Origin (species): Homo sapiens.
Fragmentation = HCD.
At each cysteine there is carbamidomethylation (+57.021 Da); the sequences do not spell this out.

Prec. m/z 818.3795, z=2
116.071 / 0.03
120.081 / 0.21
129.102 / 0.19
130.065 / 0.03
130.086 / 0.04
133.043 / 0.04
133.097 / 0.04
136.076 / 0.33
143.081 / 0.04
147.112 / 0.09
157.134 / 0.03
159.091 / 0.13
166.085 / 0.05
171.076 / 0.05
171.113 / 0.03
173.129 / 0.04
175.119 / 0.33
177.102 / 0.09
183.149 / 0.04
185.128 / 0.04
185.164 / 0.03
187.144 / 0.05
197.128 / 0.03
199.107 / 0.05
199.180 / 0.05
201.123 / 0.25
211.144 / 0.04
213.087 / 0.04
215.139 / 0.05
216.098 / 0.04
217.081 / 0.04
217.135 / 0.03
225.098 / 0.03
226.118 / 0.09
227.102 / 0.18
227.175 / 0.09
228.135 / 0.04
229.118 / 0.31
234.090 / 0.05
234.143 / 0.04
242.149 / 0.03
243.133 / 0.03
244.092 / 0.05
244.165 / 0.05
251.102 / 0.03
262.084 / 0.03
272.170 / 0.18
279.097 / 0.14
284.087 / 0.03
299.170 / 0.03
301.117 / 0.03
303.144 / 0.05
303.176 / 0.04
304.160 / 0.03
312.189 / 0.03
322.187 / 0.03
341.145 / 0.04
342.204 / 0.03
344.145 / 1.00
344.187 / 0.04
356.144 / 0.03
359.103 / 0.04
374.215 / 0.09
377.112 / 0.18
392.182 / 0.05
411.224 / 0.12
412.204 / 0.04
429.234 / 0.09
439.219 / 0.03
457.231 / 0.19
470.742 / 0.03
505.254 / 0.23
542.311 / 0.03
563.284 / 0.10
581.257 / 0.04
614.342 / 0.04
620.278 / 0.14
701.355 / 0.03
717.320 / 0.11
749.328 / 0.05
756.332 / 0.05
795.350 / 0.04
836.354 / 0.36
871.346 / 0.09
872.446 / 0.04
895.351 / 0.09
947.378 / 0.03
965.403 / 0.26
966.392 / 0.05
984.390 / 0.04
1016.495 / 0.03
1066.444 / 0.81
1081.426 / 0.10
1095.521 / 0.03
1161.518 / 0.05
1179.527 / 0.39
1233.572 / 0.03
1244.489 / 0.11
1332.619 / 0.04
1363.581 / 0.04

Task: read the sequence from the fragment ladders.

With m/z 818.3795 and charge 2+, the precursor has a neutral mass of 1634.744 Da.

y series, C-terminal residue first, counted from water plus a proton (19.018):
y1 175.119: +156.101 = R
y2 303.176: +128.057 = Q
y3 374.215: +71.039 = A
y4 505.254: +131.039 = M
y5 620.278: +115.024 = D
y6 749.328: +129.050 = E
y7 836.354: +87.026 = S
y8 965.403: +129.049 = E
y9 1066.444: +101.041 = T
y10 1179.527: +113.083 = L/I
Step from the final y ion to the whole peptide (MH+): 456.22 = an unread stretch

Start at 1.007 (a proton) and follow the b series from the N-terminus:
b2 229.118: +228.111 = a gap (could be D + L/I, or E + V, or M + P, in either order)
b3 344.145: +115.027 = D
b4 457.231: +113.086 = L/I

These singly charged ions give only part of the sequence: [228.111 Da]DLLTESEDMAQR. I and L are not distinguished.

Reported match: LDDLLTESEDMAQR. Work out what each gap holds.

LD weighs 228.111, for the gap of 228.111.
Total: 1634.746 Da calculated, 1634.744 Da from the precursor.

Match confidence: 0.99
Interpreted peaks:
m/z 175.119: y1
m/z 187.144: internal-LT-CO
m/z 197.128: internal-LT-H2O
m/z 199.180: internal-LL-CO
m/z 201.123: a2
m/z 215.139: internal-LT
m/z 217.081: internal-ES
m/z 227.175: internal-LL
m/z 229.118: b2
m/z 303.176: y2
m/z 342.204: internal-DLL
m/z 344.145: b3
m/z 374.215: y3
m/z 429.234: a4
m/z 439.219: b4-H2O
m/z 457.231: b4
m/z 505.254: y4
m/z 581.257: y10-H2O++
m/z 620.278: y5
m/z 749.328: y6
m/z 836.354: y7
m/z 947.378: y8-H2O
m/z 965.403: y8
m/z 1066.444: y9
m/z 1161.518: y10-H2O
m/z 1179.527: y10